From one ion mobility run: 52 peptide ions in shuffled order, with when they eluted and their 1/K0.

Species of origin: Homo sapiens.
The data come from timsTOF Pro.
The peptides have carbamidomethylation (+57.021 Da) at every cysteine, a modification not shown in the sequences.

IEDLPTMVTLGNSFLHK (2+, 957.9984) RT 82.9 min; 1/K0 = 1.239
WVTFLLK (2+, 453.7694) RT 73.2 min; 1/K0 = 0.792
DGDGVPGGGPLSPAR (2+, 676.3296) RT 42.3 min; 1/K0 = 0.943
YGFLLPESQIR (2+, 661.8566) RT 68.8 min; 1/K0 = 0.947
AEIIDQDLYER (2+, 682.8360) RT 51.7 min; 1/K0 = 0.975
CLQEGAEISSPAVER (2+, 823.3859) RT 42.0 min; 1/K0 = 1.045
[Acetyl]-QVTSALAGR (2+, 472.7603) RT 45.4 min; 1/K0 = 0.825
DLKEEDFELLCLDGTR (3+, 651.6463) RT 60.3 min; 1/K0 = 0.906
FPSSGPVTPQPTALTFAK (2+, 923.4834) RT 66.5 min; 1/K0 = 1.121
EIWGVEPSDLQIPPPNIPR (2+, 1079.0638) RT 88.0 min; 1/K0 = 1.200
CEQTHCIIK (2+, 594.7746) RT 16.3 min; 1/K0 = 0.909
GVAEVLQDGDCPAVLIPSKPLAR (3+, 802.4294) RT 73.1 min; 1/K0 = 1.037
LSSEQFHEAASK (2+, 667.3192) RT 23.6 min; 1/K0 = 0.965
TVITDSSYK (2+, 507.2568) RT 26.9 min; 1/K0 = 0.832
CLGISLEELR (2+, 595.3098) RT 67.0 min; 1/K0 = 0.927
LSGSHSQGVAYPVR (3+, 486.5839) RT 26.2 min; 1/K0 = 0.821
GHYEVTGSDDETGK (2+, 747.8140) RT 18.5 min; 1/K0 = 0.970
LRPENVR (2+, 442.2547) RT 11.9 min; 1/K0 = 0.820
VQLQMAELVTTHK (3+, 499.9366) RT 53.2 min; 1/K0 = 0.800
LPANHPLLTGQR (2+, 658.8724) RT 30.1 min; 1/K0 = 0.959
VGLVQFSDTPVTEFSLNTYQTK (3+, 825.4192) RT 88.6 min; 1/K0 = 1.009
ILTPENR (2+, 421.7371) RT 22.9 min; 1/K0 = 0.781
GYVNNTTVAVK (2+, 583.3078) RT 31.9 min; 1/K0 = 0.892
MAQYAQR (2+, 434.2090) RT 12.3 min; 1/K0 = 0.765
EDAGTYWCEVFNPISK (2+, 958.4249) RT 83.4 min; 1/K0 = 1.126
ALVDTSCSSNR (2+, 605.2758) RT 23.4 min; 1/K0 = 0.899
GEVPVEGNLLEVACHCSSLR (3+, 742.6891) RT 67.5 min; 1/K0 = 0.978
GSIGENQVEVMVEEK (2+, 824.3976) RT 54.0 min; 1/K0 = 1.056
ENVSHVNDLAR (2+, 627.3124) RT 23.8 min; 1/K0 = 0.920
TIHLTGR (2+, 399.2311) RT 14.9 min; 1/K0 = 0.772
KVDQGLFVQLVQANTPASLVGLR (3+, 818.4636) RT 93.5 min; 1/K0 = 0.953
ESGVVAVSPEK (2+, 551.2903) RT 38.2 min; 1/K0 = 0.892
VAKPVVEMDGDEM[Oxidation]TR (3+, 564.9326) RT 31.7 min; 1/K0 = 0.802
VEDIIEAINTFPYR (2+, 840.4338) RT 88.2 min; 1/K0 = 1.069
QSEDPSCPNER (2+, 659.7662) RT 15.7 min; 1/K0 = 0.904
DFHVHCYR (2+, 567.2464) RT 21.5 min; 1/K0 = 0.888
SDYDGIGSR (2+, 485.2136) RT 24.6 min; 1/K0 = 0.811
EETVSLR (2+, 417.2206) RT 25.1 min; 1/K0 = 0.801
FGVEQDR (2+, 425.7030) RT 22.6 min; 1/K0 = 0.772
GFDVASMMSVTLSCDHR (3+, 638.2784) RT 77.9 min; 1/K0 = 0.901
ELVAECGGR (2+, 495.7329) RT 22.4 min; 1/K0 = 0.825
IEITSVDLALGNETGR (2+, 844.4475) RT 70.6 min; 1/K0 = 1.064
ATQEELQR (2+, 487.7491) RT 14.4 min; 1/K0 = 0.814
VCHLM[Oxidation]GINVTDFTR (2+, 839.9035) RT 55.0 min; 1/K0 = 1.074
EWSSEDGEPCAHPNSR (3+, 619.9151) RT 25.6 min; 1/K0 = 0.887
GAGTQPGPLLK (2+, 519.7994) RT 32.0 min; 1/K0 = 0.856
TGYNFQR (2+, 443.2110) RT 24.9 min; 1/K0 = 0.780
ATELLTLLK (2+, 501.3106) RT 69.2 min; 1/K0 = 0.847
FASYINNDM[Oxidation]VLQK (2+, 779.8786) RT 50.1 min; 1/K0 = 1.027
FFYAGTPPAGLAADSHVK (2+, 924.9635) RT 55.8 min; 1/K0 = 1.197
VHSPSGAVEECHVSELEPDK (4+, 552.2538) RT 35.9 min; 1/K0 = 0.845
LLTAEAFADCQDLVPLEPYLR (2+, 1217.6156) RT 98.7 min; 1/K0 = 1.302